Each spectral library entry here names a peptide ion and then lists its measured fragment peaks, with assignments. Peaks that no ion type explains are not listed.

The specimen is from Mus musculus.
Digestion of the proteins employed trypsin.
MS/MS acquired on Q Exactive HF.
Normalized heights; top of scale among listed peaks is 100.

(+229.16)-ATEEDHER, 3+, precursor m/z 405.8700
102.056	56.8 (E immonium)
110.072	100.0 (H immonium)
112.087	19.6 (R-NH3 immonium)
157.108	7.5 (y1-H2O)
158.093	20.6 (y1-NH3)
175.119	92.8 (y1)
221.114	26.7 (y3²⁺)
225.098	2.5 (int. DH-CO)
230.170	77.6 (cleaved tag)
239.114	3.1 (int. HE-CO)
249.098	3.6 (int. HE-H2O)
253.093	13.1 (int. DH)
267.109	8.8 (int. HE)
269.623	6.6 (y4-H2O²⁺)
273.213	26.3 (a1)
278.628	6.1 (y4²⁺)
286.151	7.8 (y2-H2O)
287.135	5.6 (y2-NH3)
301.208	52.0 (b1)
304.162	45.9 (y2)
334.144	2.9 (y5-H2O²⁺)
364.125	11.2 (int. EDH-H2O)
374.261	21.4 (a2)
382.136	3.4 (int. EDH)
384.245	21.2 (b2-H2O)
402.255	45.5 (b2)
424.195	5.8 (y3-NH3)
441.221	49.9 (y3)
503.303	20.5 (a3)
513.289	2.7 (b3-H2O)
531.298	34.7 (b3)
556.247	14.5 (y4)
632.346	6.8 (a4)
660.340	3.1 (b4)
667.280	6.3 (y5-H2O)
685.289	7.1 (y5)
775.366	10.7 (b5)
Certainty: high, 90%

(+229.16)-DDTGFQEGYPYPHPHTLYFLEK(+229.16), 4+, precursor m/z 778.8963
101.072	11.7 (Q immonium)
102.056	7.7 (E immonium)
110.072	21.0 (H immonium)
120.081	78.2 (F immonium)
136.076	100.0 (Y immonium)
187.072	3.0 (int. EG)
207.124	27.7 (int. PH-CO)
230.170	30.5 (cleaved tag)
233.129	22.1 (int. YP-CO)
235.119	56.6 (int. PH)
239.115	3.0 (int. HT)
240.098	2.7 (int. QE-H2O)
258.109	6.8 (int. QE)
261.124	13.2 (int. YP)
276.135	3.0 (int. FQ)
315.130	3.1 (int. QEG)
318.157	4.8 (int. PHT-H2O)
336.167	5.0 (int. PHT)
345.197	6.6 (b1)
376.276	40.0 (y1)
398.184	3.0 (int. YPH)
449.251	3.0 (int. PHTL)
460.225	19.1 (b2)
469.231	2.7 (int. PHPH)
487.308	4.2 (y2-H2O)
495.236	7.8 (int. PYPH)
505.319	28.7 (y2)
533.279	2.5 (a3)
561.273	13.0 (b3)
590.299	4.6 (a4)
600.284	5.8 (b4-H2O)
612.315	4.3 (int. PHTLY)
618.294	86.0 (b4)
618.403	21.1 (y3)
631.364	2.5 (y8-H2O²⁺)
631.864	3.4 (y8-H2O²⁺+i)
640.366	2.5 (y8²⁺)
679.889	5.4 (y9-H2O²⁺)
688.895	6.8 (y9²⁺)
729.343	2.7 (int. PYPHPH)
737.368	27.5 (a5)
748.421	3.3 (y10-H2O²⁺)
748.919	3.8 (y10-H2O²⁺+i)
765.363	42.6 (b5)
765.472	20.6 (y4)
805.948	3.5 (y11²⁺)
865.426	6.2 (a6)
893.416	17.7 (b6)
928.536	18.9 (y5)
936.007	2.6 (y13²⁺)
1022.466	7.5 (b7)
1041.620	8.7 (y6)
1062.458	3.3 (b8-NH3)
1079.485	25.5 (b8)
1124.664	2.6 (y7-H2O)
1142.668	13.8 (y7)
1214.550	4.3 (a9)
1242.552	3.7 (b9)
1279.728	4.3 (y8)
1376.779	14.8 (y9)
Certainty: very high, 99%

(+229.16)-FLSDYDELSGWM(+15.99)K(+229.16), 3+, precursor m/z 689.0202
102.056	20.8 (E immonium)
120.081	38.1 (F immonium)
136.076	38.4 (Y immonium)
159.092	40.5 (W immonium)
230.171	100.0 (cleaved tag)
349.244	7.4 (a1)
376.276	81.2 (y1)
377.239	21.8 (b1)
459.313	47.0 (y2-CH4SO)
490.324	15.7 (b2)
523.309	21.6 (y2)
577.355	7.2 (b3)
645.392	8.1 (y3-CH4SO)
692.383	50.3 (b4)
789.448	16.9 (y5-CH4SO)
853.447	4.1 (y5)
855.445	10.7 (b5)
970.473	40.7 (b6)
1071.520	4.8 (a7)
1099.517	16.6 (b7)
Certainty: very high, 99%

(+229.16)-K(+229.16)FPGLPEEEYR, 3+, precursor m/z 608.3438
102.056	15.7 (E immonium)
112.088	11.9 (R-NH3 immonium)
120.081	10.0 (F immonium)
136.076	50.9 (Y immonium)
155.082	15.1 (int. PG)
158.093	25.9 (y1-NH3)
175.119	63.5 (y1)
199.108	21.6 (int. PE-CO)
227.103	39.2 (int. PE)
230.171	100.0 (cleaved tag)
241.082	8.0 (int. EE-H2O)
259.093	8.2 (int. EE)
294.218	34.7 (b1²⁺)
302.151	2.7 (int. FPG)
321.156	21.7 (y2-NH3)
338.182	87.7 (y2)
356.145	31.2 (int. PEE)
367.753	29.9 (b2²⁺)
388.136	3.4 (int. EEE)
416.278	7.2 (b3²⁺)
444.790	61.3 (b4²⁺)
467.226	19.6 (y3)
485.189	20.6 (int. PEEE)
501.332	42.7 (b5²⁺)
559.434	9.6 (a1)
578.257	3.3 (y4-H2O)
587.429	29.3 (b1)
596.268	26.8 (y4)
614.379	15.4 (b7²⁺)
648.252	6.0 (int. PEEEY)
678.900	9.1 (b8²⁺)
706.501	7.8 (a2)
725.311	14.4 (y5)
734.500	11.4 (b2)
805.339	9.4 (y6-NH3)
822.365	54.0 (y6)
888.571	12.5 (b4)
935.450	5.8 (y7)
973.663	19.0 (a5)
992.470	13.3 (y8)
1001.660	12.1 (b5)
1089.523	49.2 (y9)
1236.596	13.2 (y10)
Certainty: very high, 99%

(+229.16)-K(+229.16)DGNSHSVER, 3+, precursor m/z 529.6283
110.072	57.1 (H immonium)
112.087	21.5 (R-NH3 immonium)
157.109	4.8 (y1-H2O)
158.093	13.3 (y1-NH3)
172.072	3.3 (int. GN)
175.119	100.0 (y1)
225.098	6.4 (int. SH)
230.170	74.4 (cleaved tag)
287.135	4.8 (y2-NH3)
304.161	4.8 (y2)
351.731	47.3 (b2²⁺)
380.241	4.8 (b3²⁺)
403.231	3.3 (y3)
437.264	12.0 (b4²⁺)
480.780	32.8 (b5²⁺)
490.262	18.8 (y4)
523.954	4.0 (p-NH3³⁺)
540.306	5.3 (b6-H2O²⁺)
549.309	12.1 (b6²⁺)
583.821	12.7 (b7-H2O²⁺)
592.828	10.1 (b7²⁺)
627.322	14.1 (y5)
702.458	5.7 (b2)
714.357	3.4 (y6)
828.400	3.4 (y7)
885.420	48.3 (y8)
1000.444	12.3 (y9)
Certainty: very high, 99%